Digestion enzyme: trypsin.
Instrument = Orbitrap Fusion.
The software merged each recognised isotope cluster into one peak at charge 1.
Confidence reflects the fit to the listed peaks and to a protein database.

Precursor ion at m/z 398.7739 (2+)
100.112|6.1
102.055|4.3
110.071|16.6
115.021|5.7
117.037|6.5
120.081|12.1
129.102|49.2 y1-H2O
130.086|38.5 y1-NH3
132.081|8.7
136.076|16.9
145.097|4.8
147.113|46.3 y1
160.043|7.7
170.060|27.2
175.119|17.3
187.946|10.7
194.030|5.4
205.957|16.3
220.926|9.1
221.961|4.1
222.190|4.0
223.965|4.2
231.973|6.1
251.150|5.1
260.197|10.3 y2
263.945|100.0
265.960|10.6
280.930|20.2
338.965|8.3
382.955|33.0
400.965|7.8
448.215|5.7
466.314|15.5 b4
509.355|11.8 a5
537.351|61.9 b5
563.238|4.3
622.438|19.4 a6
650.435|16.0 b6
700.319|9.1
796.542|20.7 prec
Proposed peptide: RVPLAIK
Confidence: 0.80